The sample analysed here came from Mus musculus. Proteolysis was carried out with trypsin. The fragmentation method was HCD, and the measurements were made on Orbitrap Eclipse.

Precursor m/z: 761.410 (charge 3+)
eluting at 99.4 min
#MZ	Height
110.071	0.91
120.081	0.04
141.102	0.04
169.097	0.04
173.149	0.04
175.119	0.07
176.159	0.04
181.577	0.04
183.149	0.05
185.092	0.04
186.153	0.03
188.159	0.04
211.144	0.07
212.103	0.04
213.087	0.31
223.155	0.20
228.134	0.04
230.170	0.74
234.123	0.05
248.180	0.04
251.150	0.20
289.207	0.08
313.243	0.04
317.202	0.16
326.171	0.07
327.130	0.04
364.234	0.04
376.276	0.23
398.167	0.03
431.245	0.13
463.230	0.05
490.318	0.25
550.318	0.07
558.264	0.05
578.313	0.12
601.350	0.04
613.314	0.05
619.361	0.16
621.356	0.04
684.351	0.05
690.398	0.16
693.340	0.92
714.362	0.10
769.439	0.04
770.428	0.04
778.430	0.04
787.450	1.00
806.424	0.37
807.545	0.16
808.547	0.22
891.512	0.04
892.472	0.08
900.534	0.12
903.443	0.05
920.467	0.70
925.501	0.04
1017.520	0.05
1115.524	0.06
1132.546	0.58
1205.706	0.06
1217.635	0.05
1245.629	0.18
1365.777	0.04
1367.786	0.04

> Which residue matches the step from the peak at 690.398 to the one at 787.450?
With a residue mass of 97.053, proline (P) matches the gap of 97.052.

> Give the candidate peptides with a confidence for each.
1. (tmt)-SNFDLNPDLHLPAENK(tmt) 99%

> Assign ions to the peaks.
ion	m/z
y1	376.276
y2	490.318
y3	619.361
y4	690.398
y5	787.450
y6	900.534
b1	317.202
b2	431.245
b3	578.313
b4	693.340
b5	806.424
b6	920.467
b7	1017.520
b8	1132.546
b9	1245.629
y3-H2O	601.350
y5-H2O	769.439
y5-NH3	770.428
b6-NH3	903.443
b8-NH3	1115.524
a1	289.207
a3	550.318
a5	778.430
a6	892.472
a9	1217.635
internal-PA-CO	141.102
internal-PA	169.097
internal-LP-CO	183.149
internal-PD-CO	185.092
internal-LP	211.144
internal-NP	212.103
internal-PD	213.087
internal-LH-CO	223.155
internal-LN	228.134
internal-LH	251.150
internal-PDL	326.171
internal-NPD	327.130
internal-LHL	364.234
internal-PDLH	463.230
immonium H	110.071
immonium F	120.081
intact tag	230.170

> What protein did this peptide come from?
Nardilysin (Nrdc, Q8BHG1), residues 657 to 672.

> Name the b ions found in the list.
b1, b2, b3, b4, b5, b6, b7, b8 and b9.

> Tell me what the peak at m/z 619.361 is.
Assignment for m/z 619.361: y3, i.e. the last 3 residues (ENK), charge 1+.